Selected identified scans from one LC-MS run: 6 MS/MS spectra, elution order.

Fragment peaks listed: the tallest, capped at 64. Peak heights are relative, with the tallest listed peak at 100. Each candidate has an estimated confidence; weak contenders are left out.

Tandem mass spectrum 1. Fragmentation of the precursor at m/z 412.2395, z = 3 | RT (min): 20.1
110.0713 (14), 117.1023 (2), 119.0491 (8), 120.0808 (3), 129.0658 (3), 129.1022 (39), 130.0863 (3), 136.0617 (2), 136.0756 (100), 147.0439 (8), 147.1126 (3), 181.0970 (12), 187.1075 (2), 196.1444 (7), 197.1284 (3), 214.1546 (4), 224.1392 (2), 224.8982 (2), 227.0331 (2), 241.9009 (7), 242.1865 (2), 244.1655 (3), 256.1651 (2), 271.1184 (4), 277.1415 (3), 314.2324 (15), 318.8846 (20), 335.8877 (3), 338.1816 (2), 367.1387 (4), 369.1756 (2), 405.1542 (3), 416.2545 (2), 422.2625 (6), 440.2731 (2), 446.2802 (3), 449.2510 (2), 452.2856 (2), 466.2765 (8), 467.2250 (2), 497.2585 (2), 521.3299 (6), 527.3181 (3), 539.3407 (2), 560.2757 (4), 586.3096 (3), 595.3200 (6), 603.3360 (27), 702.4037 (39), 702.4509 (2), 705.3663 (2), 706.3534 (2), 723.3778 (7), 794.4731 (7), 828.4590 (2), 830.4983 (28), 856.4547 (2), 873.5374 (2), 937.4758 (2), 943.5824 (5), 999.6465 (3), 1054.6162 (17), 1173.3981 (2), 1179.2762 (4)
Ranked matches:
1. YQIKVHRKY (0.99)
Theoretical neutral mass: 1233.6982 Da
Cleavages seen: 6 of 8
Protein's organism: Homo sapiens
Stretches of unproven order: Y1-Q2, R7-K8
Interpreted peaks: imm(Y) = 136.0756; y5 = 702.4037; y6 = 830.4983; y4 = 603.3360; y8-NH3 = 1054.6162; imm(H) = 110.0713; y3 = 466.2765; internal-KVHR = 521.3299; internal-HRK = 422.2625; y7 = 943.5824; b8++ = 527.3181; y4-NH3 = 586.3096; y3-NH3 = 449.2510; internal-IK = 242.1865
Probably mixed in: VQADVQKERY/3 at m/z 412.55, with y2 = 338.1816; y3 = 467.2250; y4 = 595.3200; y5 = 723.3778; y7 = 937.4758

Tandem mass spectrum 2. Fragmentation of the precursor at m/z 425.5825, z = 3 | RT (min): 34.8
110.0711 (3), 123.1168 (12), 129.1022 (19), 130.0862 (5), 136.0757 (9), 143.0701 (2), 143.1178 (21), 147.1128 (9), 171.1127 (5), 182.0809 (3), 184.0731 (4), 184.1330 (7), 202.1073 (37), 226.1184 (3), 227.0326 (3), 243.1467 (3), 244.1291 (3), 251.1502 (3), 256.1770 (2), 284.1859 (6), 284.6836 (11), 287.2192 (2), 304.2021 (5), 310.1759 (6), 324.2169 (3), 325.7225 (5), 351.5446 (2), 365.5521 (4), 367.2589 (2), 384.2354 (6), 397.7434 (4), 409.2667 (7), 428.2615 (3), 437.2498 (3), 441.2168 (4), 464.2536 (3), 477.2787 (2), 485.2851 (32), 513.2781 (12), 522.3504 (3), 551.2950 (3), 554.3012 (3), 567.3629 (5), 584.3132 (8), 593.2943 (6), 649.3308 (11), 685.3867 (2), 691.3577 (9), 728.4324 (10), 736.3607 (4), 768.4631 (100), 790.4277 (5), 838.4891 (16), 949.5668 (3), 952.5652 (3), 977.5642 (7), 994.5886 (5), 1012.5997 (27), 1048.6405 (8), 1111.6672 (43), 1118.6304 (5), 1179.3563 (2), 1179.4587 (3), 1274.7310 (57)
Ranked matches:
1. RLRISPDRVY (0.90)
Theoretical neutral mass: 1273.7255 Da
Cleavages seen: 6 of 9
Protein's organism: Homo sapiens
Stretches of unproven order: L2-I4, P6-D7
Interpreted peaks: p = 1274.7310; b7 = 838.4891; y5 = 649.3308; imm(Y) = 136.0757; b8-NH3 = 977.5642; b3-NH3 = 409.2667; y9 = 1118.6304; b8 = 994.5886; y6 = 736.3607; y3 = 437.2498; y1 = 182.0809; b4-NH3 = 522.3504
Probably mixed in: RVQEAVESMVK/3 at m/z 425.90, with y1 = 147.1128; b2 = 256.1770; b3 = 384.2354; y4 = 464.2536; b4 = 513.2781; b5 = 584.3132; y5 = 593.2943

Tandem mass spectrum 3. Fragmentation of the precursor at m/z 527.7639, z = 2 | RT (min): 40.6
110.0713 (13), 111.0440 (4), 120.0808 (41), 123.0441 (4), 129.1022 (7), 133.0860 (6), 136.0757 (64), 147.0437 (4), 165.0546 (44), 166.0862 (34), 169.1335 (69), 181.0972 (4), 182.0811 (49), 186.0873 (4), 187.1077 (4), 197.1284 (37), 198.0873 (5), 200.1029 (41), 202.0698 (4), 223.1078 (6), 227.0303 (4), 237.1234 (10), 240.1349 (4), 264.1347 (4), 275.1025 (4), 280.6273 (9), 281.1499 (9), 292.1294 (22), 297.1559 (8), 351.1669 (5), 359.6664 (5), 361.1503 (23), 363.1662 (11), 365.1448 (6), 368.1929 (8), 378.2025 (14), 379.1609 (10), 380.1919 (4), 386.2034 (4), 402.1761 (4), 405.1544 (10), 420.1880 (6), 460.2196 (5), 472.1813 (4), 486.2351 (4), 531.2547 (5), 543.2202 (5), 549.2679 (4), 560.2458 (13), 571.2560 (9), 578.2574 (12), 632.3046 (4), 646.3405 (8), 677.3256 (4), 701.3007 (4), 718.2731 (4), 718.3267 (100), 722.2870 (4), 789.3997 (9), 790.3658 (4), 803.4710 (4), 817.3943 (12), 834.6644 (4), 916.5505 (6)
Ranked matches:
1. AQYQSVPVY (0.99)
Theoretical neutral mass: 1053.5131 Da
Cleavages seen: 6 of 8
Protein's organism: Homo sapiens
Stretches of unproven order: A1-Q2, Q4-S5
Interpreted peaks: imm(Y) = 136.0757; y1 = 182.0811; b2 = 200.1029; internal-YQS-H2O = 361.1503; y3 = 378.2025; b5-H2O = 560.2458; b5 = 578.2574; b3 = 363.1662; internal-YQS = 379.1609; y2 = 281.1499; internal-QYQ = 420.1880; b6 = 677.3256

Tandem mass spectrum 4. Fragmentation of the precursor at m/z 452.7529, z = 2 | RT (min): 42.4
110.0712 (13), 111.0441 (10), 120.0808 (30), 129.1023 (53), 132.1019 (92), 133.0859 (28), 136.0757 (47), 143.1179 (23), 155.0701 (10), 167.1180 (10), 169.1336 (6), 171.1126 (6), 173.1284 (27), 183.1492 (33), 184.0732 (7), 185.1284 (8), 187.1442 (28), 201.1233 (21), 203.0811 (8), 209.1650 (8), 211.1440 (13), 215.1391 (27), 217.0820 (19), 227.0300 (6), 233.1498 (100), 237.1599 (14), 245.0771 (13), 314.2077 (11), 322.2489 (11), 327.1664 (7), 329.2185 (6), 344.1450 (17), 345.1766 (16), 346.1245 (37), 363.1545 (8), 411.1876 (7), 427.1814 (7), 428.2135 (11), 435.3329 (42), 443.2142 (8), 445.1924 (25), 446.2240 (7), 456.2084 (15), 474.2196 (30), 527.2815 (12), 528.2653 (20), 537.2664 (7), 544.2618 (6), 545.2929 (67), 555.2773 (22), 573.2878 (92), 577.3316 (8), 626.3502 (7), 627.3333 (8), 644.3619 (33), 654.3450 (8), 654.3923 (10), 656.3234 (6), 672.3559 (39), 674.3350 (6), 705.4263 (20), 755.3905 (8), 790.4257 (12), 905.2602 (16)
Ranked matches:
1. KTDEVVTL (0.99)
Theoretical neutral mass: 903.4913 Da
Cleavages seen: 5 of 7
Protein's organism: Homo sapiens
Stretches of unproven order: K1-D3
Interpreted peaks: y2 = 233.1498; y1 = 132.1019; b5 = 573.2878; a5 = 545.2929; b6 = 672.3559; internal-TDE = 346.1245; a6 = 644.3619; b4 = 474.2196; y2-H2O = 215.1391; internal-TDEV = 445.1924; b5-H2O = 555.2773; internal-DEV = 344.1450; b3 = 345.1766; b4-H2O = 456.2084; y3-H2O = 314.2077; b6-H2O = 654.3450; internal-DEVV = 443.2142; b7-H2O = 755.3905; b3-H2O = 327.1664; a4 = 446.2240

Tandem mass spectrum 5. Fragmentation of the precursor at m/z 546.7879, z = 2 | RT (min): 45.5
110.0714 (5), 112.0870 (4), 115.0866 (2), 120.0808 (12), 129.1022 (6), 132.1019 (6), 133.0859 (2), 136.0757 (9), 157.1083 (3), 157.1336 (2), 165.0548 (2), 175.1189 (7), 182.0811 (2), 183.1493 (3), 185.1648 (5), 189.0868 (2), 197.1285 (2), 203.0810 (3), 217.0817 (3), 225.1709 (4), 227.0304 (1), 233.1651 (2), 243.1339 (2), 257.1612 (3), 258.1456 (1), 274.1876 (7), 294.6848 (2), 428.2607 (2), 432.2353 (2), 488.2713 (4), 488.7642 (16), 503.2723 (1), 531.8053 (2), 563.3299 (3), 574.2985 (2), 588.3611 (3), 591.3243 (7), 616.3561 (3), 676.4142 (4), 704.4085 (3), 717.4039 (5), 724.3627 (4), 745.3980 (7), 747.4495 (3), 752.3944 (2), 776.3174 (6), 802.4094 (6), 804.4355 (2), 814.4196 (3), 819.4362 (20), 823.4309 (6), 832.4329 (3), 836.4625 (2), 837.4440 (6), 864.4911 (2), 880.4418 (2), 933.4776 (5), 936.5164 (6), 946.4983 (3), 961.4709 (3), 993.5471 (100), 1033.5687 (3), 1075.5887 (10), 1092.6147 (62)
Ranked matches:
1. FQRALESEL (0.90)
Theoretical neutral mass: 1091.5611 Da
Cleavages seen: 6 of 8
Protein's organism: Homo sapiens
Stretches of unproven order: F1-R3
Interpreted peaks: imm(F) = 120.0808; b6 = 745.3980; y1 = 132.1019; a8 = 933.4776; a6 = 717.4039; imm(R-NH3) = 112.0870; b8 = 961.4709; b7 = 832.4329; b7-H2O = 814.4196; a5 = 588.3611; b5 = 616.3561; y2-H2O = 243.1339; a7 = 804.4355; b3 = 432.2353; b4 = 503.2723

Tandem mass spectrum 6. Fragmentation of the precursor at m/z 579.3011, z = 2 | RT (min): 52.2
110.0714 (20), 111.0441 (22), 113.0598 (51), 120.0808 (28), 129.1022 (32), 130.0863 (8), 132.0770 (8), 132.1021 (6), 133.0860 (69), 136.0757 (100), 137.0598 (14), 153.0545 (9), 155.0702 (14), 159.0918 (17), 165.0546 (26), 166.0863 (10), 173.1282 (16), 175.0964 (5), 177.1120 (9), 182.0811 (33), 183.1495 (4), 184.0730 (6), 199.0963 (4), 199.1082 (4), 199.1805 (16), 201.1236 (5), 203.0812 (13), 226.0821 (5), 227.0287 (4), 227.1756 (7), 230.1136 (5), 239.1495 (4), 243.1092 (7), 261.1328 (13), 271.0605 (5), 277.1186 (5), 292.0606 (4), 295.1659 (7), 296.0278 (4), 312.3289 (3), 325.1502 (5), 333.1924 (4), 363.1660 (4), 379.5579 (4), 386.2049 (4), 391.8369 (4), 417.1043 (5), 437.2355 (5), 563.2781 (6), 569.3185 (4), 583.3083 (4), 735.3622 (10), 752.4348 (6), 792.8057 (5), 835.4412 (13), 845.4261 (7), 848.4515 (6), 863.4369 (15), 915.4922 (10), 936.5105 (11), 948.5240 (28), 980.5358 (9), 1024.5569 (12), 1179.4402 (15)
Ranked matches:
1. NQYRLTSLY (0.98)
Theoretical neutral mass: 1156.5877 Da
Cleavages seen: 4 of 8
Protein's organism: Homo sapiens
Stretches of unproven order: N1-Q2, R4-S7
Interpreted peaks: imm(Y) = 136.0757; y1 = 182.0811; b7 = 863.4369; a7 = 835.4412; y7 = 915.4922; b2 = 243.1092; y2 = 295.1659; b7-H2O = 845.4261; y6 = 752.4348; b2-NH3 = 226.0821

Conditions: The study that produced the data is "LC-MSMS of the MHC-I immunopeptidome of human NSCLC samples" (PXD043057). The sample material stems from Homo sapiens. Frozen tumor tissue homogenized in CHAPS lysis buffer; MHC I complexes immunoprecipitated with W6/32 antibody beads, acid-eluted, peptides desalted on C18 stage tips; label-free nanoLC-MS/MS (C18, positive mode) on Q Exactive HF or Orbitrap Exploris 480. Sample conditions: material: lung tumor tissue; clinical group: non-small cell lung carcinoma; extract: MHC class I immunoprecipitation (W6/32), eluted peptides. Digestion enzyme: none used.